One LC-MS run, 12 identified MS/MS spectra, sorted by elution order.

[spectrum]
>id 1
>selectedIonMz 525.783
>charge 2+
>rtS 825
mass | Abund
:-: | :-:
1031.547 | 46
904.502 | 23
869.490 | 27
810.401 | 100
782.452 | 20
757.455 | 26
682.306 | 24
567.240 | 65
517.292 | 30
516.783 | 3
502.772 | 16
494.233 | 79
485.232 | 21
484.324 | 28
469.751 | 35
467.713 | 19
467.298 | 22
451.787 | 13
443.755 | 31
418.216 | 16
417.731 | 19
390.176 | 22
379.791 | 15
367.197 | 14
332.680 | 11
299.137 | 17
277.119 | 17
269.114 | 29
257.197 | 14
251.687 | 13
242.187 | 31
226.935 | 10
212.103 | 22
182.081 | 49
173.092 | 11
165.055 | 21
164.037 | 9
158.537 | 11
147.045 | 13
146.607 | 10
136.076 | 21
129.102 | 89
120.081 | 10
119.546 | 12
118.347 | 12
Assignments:
182.08 → y1
269.11 → y2
567.24 → y5
257.20 → b2
484.32 → b4
782.45 → b7
869.49 → b8
467.30 → b4-NH3
516.78 → precursor-H2O++
299.14 → internal PNS
136.08 → imm(Y)
Candidate: KKVQPNSSY [near certain]
Order not fixed by the main ion series: V3-Q4, P5-S7

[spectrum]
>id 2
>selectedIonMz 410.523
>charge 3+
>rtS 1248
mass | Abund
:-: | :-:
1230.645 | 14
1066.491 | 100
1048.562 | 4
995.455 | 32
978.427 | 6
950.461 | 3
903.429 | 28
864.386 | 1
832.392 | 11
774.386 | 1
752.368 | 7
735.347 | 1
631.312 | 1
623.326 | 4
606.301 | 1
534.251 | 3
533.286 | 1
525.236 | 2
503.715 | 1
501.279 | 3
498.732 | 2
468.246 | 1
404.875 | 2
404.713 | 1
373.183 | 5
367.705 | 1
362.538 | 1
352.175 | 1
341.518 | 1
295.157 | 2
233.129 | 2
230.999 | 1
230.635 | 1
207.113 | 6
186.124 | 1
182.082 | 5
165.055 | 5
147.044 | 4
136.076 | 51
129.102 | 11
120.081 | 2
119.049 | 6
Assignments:
182.08 → y1
623.33 → y4
752.37 → y5
995.46 → y7
1066.49 → y8
606.30 → y4-NH3
735.35 → y5-NH3
864.39 → y6-NH3
978.43 → y7-NH3
525.24 → y8-NH3++
207.11 → a2
136.08 → imm(Y)
Candidate: YANEERREY [near certain]
Order not fixed by the main ion series: N3-E4, R6-E8
Probable co-eluting peptide: RTDKPYSAKY, 3+, precursor 410.22. Ions: b3 373.18, y4 468.25, b4 501.28, y5 631.31

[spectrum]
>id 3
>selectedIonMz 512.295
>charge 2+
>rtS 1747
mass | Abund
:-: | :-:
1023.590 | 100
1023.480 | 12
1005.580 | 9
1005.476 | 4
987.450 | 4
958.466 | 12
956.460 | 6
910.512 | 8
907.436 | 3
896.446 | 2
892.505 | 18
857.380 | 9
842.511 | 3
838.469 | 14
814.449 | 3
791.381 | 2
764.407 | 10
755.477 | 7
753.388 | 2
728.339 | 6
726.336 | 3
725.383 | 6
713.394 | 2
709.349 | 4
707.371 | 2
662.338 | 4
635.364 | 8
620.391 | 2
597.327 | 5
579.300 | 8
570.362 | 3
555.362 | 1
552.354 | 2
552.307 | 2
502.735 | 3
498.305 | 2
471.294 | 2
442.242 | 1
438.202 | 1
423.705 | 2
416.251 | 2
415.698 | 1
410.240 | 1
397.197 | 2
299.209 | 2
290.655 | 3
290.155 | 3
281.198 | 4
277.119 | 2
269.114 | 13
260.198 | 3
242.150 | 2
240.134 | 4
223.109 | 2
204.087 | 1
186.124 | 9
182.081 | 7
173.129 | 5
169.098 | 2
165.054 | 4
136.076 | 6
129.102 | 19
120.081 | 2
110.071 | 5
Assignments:
182.08 → y1
269.11 → y2
597.33 → y5
725.38 → y6
838.47 → y7
186.12 → b2
299.21 → b3
555.36 → b5
755.48 → b7
842.51 → b8
290.66 → y5-NH3++
707.37 → y6-H2O
169.10 → b2-NH3
281.20 → b3-H2O
410.24 → b4-NH3
1023.59 → precursor
416.25 → internal KTVS
471.29 → internal LQKT
136.08 → imm(Y)
Candidate: GKLQKTVSY [near certain]
Order not fixed by the main ion series: G1-K2, T6-V7

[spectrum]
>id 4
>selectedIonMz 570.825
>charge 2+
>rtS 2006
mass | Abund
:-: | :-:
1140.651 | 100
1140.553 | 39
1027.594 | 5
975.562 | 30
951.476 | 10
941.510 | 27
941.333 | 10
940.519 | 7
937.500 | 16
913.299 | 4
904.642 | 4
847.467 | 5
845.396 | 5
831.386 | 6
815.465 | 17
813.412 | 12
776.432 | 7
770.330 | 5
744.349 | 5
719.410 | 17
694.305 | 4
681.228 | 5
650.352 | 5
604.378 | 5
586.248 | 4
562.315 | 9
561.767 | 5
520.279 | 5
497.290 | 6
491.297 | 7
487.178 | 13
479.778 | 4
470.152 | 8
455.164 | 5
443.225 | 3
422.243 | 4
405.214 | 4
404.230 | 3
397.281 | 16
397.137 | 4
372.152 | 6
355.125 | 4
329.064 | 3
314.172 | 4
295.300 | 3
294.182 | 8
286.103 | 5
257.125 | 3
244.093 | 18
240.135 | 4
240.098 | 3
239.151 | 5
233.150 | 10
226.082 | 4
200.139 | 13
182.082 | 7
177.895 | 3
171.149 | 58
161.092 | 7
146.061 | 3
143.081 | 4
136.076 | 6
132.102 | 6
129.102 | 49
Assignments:
294.18 → y2
422.24 → y3
650.35 → y5
813.41 → y6
941.51 → y7
200.14 → b2
491.30 → b4
604.38 → b5
719.41 → b6
847.47 → b7
975.56 → b8
404.23 → y3-H2O
405.21 → y3-NH3
479.78 → b8-NH3++
562.32 → precursor-NH3++
520.28 → internal KYID
136.08 → imm(Y)
Candidate: AKKYIDQKF [near certain]
Order not fixed by the main ion series: A1-K2

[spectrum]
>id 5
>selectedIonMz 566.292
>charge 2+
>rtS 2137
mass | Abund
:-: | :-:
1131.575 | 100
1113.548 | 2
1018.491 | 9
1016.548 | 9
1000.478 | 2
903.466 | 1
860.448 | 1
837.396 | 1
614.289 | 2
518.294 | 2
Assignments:
518.29 → y4
860.45 → y7
1016.55 → y8
614.29 → b5
1000.48 → b8
1131.58 → precursor
Candidate: DRNIDRTEL [very likely]
Order not fixed by the main ion series: N3-D5, R6-E8

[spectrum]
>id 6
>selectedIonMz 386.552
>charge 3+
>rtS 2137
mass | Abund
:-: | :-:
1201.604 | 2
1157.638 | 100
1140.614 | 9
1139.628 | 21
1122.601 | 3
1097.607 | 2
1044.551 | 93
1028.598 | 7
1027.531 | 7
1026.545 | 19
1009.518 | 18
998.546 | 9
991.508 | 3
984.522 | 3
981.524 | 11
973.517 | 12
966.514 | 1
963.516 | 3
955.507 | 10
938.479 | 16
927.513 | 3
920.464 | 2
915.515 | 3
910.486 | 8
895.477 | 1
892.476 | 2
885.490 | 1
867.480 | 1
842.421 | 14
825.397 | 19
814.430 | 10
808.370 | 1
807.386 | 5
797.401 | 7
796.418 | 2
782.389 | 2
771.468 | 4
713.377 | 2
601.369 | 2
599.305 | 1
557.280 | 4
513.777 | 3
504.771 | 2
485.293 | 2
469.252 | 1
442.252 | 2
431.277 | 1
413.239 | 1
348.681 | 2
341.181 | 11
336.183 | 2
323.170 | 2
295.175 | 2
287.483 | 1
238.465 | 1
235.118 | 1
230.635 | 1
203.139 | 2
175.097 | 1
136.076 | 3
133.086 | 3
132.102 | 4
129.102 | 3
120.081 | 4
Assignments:
132.10 → y1
203.14 → y2
601.37 → y5
1028.60 → y8
442.25 → b3
557.28 → b4
713.38 → b5
842.42 → b6
955.51 → b7
1026.55 → b8
513.78 → b8++
348.68 → b5-NH3++
825.40 → b6-NH3
938.48 → b7-NH3
469.25 → b7-H2O++
1009.52 → b8-NH3
504.77 → b8-H2O++
814.43 → a6
927.51 → a7
998.55 → a8
1157.64 → precursor
Candidate: ERRDRELAL [near certain]
Order not fixed by the main ion series: none

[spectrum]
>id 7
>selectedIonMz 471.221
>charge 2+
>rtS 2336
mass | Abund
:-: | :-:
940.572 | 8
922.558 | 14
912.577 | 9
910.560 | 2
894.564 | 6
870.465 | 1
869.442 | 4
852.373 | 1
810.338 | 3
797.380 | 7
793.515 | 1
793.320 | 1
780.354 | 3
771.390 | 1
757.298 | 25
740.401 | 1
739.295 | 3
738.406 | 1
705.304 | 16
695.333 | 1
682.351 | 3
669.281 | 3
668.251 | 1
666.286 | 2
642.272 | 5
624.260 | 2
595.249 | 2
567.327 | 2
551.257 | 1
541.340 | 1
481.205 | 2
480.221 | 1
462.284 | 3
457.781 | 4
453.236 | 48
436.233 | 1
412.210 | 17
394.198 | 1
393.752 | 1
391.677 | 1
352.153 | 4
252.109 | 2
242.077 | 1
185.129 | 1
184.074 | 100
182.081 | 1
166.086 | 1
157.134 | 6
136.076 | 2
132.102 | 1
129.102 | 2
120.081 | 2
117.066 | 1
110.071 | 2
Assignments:
132.10 → y1
567.33 → y5
682.35 → y6
797.38 → y7
739.30 → b7
810.34 → b8
185.13 → y2-H2O
436.23 → y4-H2O
780.35 → y7-NH3
242.08 → b3-H2O
117.07 → a2
110.07 → imm(H)
Candidate: GSDDIHNAL [very likely]
Order not fixed by the main ion series: G1-S2, I5-N7

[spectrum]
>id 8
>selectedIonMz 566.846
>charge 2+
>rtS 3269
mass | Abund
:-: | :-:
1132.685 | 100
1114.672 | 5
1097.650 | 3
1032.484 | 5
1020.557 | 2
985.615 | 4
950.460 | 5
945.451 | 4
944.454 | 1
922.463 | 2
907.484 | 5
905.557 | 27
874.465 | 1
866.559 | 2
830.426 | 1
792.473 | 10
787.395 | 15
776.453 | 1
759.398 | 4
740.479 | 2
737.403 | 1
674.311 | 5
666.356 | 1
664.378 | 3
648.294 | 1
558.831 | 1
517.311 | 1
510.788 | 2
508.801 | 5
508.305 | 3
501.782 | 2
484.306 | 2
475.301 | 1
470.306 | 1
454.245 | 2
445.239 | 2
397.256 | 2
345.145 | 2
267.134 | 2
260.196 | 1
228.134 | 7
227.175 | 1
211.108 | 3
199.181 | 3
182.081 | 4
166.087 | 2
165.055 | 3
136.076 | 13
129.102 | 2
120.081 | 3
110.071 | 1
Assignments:
166.09 → y1
267.13 → y2
664.38 → y5
792.47 → y6
905.56 → y7
517.31 → y8++
228.13 → b2
866.56 → b7
484.31 → b8++
508.31 → y8-H2O++
508.80 → y8-NH3++
211.11 → b2-NH3
475.30 → b8-H2O++
1132.69 → precursor
120.08 → imm(F)
Candidate: VQIKRLQTF [near certain]
Order not fixed by the main ion series: R5-Q7
Probable co-eluting peptide: ILMEHIHKL, 2+, precursor 567.33. Ions: b2 227.18, y2 260.20, y3 397.26, b6 737.40, b7 874.47, y7 907.48

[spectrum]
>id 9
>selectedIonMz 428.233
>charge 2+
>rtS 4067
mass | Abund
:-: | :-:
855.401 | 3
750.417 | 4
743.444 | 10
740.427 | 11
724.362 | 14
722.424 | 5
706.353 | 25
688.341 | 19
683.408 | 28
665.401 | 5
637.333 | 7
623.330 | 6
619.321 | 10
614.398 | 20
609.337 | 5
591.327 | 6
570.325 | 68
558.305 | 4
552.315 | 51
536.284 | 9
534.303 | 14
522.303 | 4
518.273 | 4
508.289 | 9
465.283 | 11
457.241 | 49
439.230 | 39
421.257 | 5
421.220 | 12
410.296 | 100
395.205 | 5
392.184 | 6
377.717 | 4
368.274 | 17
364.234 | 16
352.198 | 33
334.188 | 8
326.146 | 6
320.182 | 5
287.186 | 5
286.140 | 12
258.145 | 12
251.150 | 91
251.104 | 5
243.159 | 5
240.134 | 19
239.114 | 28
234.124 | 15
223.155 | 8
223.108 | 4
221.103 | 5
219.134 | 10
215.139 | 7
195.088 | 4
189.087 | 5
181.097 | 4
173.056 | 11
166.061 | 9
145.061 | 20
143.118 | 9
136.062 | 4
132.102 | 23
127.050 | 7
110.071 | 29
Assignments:
132.10 → y1
219.13 → y2
320.18 → y3
457.24 → y4
570.33 → y5
683.41 → y6
740.43 → y7
173.06 → b2
286.14 → b3
536.28 → b5
637.33 → b6
724.36 → b7
439.23 → y4-H2O
552.32 → y5-H2O
665.40 → y6-H2O
722.42 → y7-H2O
518.27 → b5-H2O
619.32 → b6-H2O
706.35 → b7-H2O
145.06 → a2
258.15 → a3
508.29 → a5
609.34 → a6
189.09 → internal TS
221.10 → internal HT-H2O
223.16 → internal IH-CO
239.11 → internal HT
251.15 → internal IH
326.15 → internal HTS
334.19 → internal IHT-H2O
352.20 → internal IHT
364.23 → internal LIH
421.26 → internal GLIH
465.28 → internal LIHT
110.07 → imm(H)
Candidate: DGLIHTSL [near certain]
Order not fixed by the main ion series: none

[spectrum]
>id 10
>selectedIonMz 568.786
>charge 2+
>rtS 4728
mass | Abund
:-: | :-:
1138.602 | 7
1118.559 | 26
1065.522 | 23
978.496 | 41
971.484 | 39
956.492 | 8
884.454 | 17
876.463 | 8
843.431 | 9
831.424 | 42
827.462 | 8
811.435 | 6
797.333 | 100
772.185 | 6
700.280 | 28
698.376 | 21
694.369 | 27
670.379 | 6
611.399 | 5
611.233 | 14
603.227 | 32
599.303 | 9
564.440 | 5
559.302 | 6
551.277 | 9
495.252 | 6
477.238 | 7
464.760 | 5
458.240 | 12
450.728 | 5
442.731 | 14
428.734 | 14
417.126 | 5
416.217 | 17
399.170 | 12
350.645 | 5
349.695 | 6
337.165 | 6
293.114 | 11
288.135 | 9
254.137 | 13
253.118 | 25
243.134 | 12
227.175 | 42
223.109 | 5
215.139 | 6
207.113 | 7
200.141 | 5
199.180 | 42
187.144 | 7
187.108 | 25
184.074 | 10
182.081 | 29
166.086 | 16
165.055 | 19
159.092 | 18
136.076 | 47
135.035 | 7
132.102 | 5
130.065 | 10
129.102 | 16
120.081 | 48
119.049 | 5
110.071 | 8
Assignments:
166.09 → y1
253.12 → y2
694.37 → y5
831.42 → y6
416.22 → y6++
978.50 → y7
1065.52 → y8
599.30 → b5
698.38 → b6
349.70 → b6++
884.45 → b7
442.73 → b7++
971.48 → b8
288.14 → b3-H2O
477.24 → b8-H2O++
670.38 → a6
110.07 → imm(H)
120.08 → imm(F)
159.09 → imm(W)
Candidate: ASFHRVWSF [near certain]
Order not fixed by the main ion series: none

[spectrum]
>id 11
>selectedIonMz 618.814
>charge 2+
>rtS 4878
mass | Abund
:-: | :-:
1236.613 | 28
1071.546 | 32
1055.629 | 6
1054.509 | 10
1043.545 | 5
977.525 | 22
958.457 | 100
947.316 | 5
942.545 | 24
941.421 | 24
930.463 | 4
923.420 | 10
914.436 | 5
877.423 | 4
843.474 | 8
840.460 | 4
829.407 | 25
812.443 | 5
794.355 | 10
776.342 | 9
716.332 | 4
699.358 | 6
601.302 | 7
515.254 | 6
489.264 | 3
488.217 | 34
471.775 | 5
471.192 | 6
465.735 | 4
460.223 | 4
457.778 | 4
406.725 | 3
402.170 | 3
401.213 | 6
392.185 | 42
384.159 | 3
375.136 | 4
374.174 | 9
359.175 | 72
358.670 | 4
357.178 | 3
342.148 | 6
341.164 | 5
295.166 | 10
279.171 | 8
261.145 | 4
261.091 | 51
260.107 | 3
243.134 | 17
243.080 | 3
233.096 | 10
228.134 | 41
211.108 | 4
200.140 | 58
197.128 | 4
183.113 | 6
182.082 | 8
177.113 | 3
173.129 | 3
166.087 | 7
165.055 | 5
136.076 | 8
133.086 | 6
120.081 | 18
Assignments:
166.09 → y1
279.17 → y2
840.46 → y6
977.53 → y7
489.26 → y7++
260.11 → b2
716.33 → b5
358.67 → b5++
958.46 → b7
1071.55 → b8
243.08 → b2-NH3
1054.51 → b8-NH3
930.46 → a7
1043.55 → a8
120.08 → imm(F)
136.08 → imm(Y)
Candidate: MQHRYIELF [near certain]
Order not fixed by the main ion series: M1-Q2, R4-Y5, I6-E7

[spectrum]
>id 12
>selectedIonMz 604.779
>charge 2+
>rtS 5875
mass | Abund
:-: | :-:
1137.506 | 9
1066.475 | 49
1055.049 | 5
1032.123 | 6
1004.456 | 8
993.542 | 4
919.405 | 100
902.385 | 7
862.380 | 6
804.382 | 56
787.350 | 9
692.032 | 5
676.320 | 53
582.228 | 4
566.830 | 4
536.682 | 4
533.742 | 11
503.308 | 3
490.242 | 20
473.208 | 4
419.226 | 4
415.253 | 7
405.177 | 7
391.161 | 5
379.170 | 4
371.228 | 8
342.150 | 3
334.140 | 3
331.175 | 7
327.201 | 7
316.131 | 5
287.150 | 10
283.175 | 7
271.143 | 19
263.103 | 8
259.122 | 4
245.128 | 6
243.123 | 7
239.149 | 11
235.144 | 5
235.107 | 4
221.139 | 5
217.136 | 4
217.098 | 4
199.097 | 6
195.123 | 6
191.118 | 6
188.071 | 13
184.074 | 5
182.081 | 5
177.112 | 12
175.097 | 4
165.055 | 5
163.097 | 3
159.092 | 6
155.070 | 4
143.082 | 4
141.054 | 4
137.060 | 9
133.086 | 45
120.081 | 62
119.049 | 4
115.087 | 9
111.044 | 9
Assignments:
334.14 → y2
490.24 → y3
676.32 → y4
804.38 → y5
919.41 → y6
1066.48 → y7
533.74 → y7++
1137.51 → y8
143.08 → b2
405.18 → b4
1004.46 → b8
316.13 → y2-H2O
787.35 → y5-NH3
902.39 → y6-NH3
115.09 → a2
235.11 → internal FD-CO
263.10 → internal FD
391.16 → internal FDQ
120.08 → imm(F)
159.09 → imm(W)
Candidate: AAFDQWREW [near certain]
Order not fixed by the main ion series: none

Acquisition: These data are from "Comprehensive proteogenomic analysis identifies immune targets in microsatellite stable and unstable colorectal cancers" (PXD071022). In terms of species, the sample is from Homo sapiens. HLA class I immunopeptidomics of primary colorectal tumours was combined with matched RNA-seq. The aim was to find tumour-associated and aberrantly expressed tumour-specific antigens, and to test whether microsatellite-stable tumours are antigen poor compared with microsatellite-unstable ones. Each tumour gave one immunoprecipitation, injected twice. Recorded for this sample: material: primary tumor tissue (colon); clinical group: colorectal adenocarcinoma; extract: HLA class I peptides (W6/32 immunoprecipitation). No protease was added before measurement. MS used: Orbitrap Ascend.